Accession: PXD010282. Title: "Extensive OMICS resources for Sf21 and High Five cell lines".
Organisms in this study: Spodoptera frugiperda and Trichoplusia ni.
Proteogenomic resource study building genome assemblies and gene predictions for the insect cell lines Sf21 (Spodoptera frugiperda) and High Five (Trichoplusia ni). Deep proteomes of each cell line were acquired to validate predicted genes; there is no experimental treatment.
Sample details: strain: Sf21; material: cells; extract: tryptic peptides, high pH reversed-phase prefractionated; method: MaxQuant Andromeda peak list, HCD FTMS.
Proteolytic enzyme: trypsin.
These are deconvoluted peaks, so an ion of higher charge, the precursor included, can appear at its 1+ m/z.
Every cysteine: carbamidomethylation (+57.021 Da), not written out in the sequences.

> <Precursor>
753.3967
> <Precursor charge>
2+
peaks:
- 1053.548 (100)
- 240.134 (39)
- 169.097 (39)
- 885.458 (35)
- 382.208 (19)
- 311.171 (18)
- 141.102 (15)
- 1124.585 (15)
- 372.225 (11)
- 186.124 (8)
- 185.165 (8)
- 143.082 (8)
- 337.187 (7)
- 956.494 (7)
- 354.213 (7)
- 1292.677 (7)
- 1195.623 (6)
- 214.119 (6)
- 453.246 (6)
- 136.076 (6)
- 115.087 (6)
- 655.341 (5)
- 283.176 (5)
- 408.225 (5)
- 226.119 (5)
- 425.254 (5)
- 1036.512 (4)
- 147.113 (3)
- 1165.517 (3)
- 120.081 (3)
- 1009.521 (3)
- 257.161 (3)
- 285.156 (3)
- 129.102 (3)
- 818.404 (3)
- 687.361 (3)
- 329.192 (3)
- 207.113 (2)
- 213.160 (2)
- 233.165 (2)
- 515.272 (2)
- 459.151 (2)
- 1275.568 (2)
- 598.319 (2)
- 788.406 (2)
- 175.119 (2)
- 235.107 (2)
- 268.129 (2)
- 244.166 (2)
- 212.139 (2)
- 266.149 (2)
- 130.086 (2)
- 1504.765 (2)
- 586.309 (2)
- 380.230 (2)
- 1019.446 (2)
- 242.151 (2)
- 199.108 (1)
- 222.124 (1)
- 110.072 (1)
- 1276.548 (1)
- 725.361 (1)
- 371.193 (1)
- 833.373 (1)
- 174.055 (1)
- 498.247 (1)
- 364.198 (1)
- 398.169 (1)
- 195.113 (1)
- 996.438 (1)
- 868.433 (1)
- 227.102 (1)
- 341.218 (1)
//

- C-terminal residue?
  That is arginine (R).

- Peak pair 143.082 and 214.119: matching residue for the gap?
  Gap 71.037: alanine (A), residue mass 71.037.

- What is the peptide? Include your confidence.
  AAAPAAPAPTTAWGPR
How sure: confident, 99%

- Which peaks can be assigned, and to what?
  a2 115.087
internal AP-CO 141.102
b2 143.082
internal AP 169.097
y1 175.119
a3 186.124
internal PT 199.108
b3 214.119
internal AAP 240.134
internal PAP 266.149
a4 283.176
b4 311.171
y3 329.192
internal PAAP 337.187
a5 354.213
b5-H2O 364.198
internal APTT 371.193
b5 382.208
internal PAAPA 408.225
a6 425.254
b6 453.246
y4-NH3 498.247
y4 515.272
y5 586.309
y12 2+ 598.319
y6 687.361
y7 788.406
y8-NH3 868.433
y8 885.458
y9 956.494
y10-NH3 1036.512
y10 1053.548
y11 1124.585
y12 1195.623
y13 1292.677